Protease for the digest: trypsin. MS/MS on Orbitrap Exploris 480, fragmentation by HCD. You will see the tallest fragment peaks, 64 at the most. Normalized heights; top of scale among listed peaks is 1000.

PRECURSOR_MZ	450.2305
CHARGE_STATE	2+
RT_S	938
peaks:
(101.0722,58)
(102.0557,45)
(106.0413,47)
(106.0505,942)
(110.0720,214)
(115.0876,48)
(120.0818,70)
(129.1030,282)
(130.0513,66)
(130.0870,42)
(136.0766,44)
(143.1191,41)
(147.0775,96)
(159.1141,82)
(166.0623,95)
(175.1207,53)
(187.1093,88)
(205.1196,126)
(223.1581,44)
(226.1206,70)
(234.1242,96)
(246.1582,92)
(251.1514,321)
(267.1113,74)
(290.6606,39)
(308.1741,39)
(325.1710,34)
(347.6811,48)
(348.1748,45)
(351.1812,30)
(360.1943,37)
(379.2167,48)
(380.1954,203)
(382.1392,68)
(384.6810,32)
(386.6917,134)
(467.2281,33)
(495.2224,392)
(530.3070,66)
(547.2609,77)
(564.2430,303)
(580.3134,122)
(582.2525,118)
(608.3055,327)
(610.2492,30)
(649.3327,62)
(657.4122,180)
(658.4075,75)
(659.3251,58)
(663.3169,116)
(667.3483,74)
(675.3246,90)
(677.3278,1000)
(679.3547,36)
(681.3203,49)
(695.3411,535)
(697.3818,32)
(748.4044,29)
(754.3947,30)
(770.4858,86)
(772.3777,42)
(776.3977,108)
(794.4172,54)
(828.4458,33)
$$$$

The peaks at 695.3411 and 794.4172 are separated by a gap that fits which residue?
The residue mass of valine (V) is 99.0684, which matches the gap of 99.0761.

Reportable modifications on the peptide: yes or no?
No, there is none to report.

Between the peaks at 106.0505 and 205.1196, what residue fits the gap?
Gap of 99.0691 observed, consistent with residue mass 99.0684 for valine (V).

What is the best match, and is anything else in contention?
IHEDLSVS
Confidence: high, 99%

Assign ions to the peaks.
immonium E at 102.0557; y1 at 106.0505; immonium H at 110.0720; y2-H2O at 187.1093; y2 at 205.1196; a2 at 223.1581; b2 at 251.1514; internal-HE at 267.1113; b6^2 at 348.1748; b3 at 380.1954; internal-HED at 382.1392; y7-H2O^2 at 384.6810; a4 at 467.2281; b4 at 495.2224; a5 at 580.3134; b5 at 608.3055; a6 at 667.3483; b6-H2O at 677.3278; b6 at 695.3411; b7-H2O at 776.3977; b7 at 794.4172